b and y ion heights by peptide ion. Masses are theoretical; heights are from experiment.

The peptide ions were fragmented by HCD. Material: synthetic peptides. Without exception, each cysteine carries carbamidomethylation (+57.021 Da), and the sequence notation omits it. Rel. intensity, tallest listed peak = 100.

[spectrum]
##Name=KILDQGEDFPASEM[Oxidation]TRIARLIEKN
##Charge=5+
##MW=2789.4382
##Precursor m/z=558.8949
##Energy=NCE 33
Ion m/z  INTENSITY  annotation
131.081  1  y2++
133.061  39  y1
242.186  5  b2
261.156  4  y2
299.682  1  b5++
328.192  1  b6++
355.270  10  b3
392.714  1  b7++
450.227  1  b8++
470.297  9  b4
497.277  1  y12+++
503.282  1  y4
526.287  11  y13+++
549.966  20  y14+++
582.317  100  y15+++
598.356  4  b5
607.372  1  y10++
631.340  4  y16+++
655.377  7  b6
680.890  1  y11++
745.411  2  y12++
784.420  8  b7
788.927  19  y13++
824.446  23  y14++
872.972  8  y15++
899.447  26  b8
1046.515  3  b9

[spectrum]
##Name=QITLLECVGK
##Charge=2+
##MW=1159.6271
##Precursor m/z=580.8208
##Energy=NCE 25
Ion m/z  INTENSITY  annotation
147.113  6  y1
204.134  26  y2
242.150  40  b2
303.203  8  y3
343.198  9  b3
353.184  2  y6++
409.726  9  y7++
456.282  4  b4
460.250  19  y8++
463.233  30  y4
516.792  1  y9++
569.366  2  b5
592.276  88  y5
698.408  1  b6
705.360  99  y6
818.444  30  y7
858.439  1  b7
919.492  100  y8
957.507  1  b8
1014.529  1  b9
1032.576  4  y9

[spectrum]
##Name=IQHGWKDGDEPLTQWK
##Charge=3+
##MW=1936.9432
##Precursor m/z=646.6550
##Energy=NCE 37
Ion m/z  INTENSITY  annotation
147.113  100  y1
242.150  53  b2
333.192  78  y2
379.209  26  b3
386.721  16  y6++
433.219  14  b7++
436.230  17  b4
461.251  16  y3
562.298  71  y4
622.310  22  b5
675.382  38  y5
750.405  14  b6
772.435  86  y6
865.432  57  b7
901.478  21  y7
1073.526  26  y9
1166.522  16  b10
1188.553  15  y10